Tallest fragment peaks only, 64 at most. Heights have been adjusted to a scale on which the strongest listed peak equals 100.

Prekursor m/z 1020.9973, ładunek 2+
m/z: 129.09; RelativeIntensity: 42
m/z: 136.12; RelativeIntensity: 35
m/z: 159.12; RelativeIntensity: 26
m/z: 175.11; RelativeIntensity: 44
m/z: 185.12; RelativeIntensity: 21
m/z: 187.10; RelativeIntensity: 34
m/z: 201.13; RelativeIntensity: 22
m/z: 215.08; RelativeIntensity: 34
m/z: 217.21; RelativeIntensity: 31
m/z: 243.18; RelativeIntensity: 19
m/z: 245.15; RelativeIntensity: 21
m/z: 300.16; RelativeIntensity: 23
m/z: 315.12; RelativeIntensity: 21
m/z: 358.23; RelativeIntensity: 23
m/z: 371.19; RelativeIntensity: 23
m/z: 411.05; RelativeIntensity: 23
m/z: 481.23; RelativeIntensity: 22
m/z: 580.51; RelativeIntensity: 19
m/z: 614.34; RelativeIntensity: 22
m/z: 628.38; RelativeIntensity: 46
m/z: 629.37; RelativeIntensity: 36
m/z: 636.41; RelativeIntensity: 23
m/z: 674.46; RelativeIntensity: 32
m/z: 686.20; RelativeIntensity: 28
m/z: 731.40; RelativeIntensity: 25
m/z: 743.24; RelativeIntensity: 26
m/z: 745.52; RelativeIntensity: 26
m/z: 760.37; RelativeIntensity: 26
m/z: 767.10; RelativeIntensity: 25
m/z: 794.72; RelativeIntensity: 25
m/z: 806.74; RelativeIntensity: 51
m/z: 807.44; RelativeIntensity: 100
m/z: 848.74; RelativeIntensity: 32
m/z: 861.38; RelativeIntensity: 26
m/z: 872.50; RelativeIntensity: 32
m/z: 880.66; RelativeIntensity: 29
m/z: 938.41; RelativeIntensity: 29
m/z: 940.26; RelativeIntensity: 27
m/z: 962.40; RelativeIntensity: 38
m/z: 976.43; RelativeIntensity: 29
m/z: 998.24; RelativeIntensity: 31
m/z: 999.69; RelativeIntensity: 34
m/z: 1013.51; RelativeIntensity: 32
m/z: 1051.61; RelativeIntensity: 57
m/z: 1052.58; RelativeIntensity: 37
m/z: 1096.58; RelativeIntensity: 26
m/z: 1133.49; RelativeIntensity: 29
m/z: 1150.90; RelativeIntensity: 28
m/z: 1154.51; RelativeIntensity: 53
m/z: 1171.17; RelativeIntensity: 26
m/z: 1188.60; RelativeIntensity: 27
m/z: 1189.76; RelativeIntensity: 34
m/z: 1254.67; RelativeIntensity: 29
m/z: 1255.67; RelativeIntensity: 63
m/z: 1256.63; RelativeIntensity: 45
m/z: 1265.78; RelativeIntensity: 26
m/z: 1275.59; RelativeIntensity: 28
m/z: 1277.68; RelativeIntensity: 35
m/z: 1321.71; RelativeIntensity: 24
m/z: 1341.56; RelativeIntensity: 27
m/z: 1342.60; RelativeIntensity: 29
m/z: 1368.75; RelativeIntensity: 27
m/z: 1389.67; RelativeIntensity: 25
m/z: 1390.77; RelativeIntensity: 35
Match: ELGEPFLTCPNFNEFRK
How sure: 90%
Not ruled out: none
Modifications: none | Molecular formula: C93H137N23O27S | Calculated mass: 2039.9775 Da | Species: Mus musculus | Measured neutral mass: 2039.980 Da | Order not shown by the fragments: E1-L2, E4-F6, P10-K17
Fragment ions: y1-H2O at 129.09, a2 at 215.08, b2 at 243.18, b3 at 300.16, b4-H2O at 411.05, y10++ at 628.38, y8 at 1051.61, y8 iso1 at 1052.58, y9 at 1154.51, y10 at 1255.67, y10 iso1 at 1256.63, y11 at 1368.75

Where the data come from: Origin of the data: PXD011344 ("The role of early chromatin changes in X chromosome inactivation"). This one is from Mus musculus. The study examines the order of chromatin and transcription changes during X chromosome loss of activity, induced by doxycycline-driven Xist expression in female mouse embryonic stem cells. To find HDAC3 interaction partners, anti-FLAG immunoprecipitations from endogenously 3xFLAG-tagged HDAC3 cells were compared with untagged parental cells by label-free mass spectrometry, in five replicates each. Digestion: trypsin. Run on Orbitrap Fusion, fragmented with HCD. Expect fragment mass errors of up to 0.5 m/z.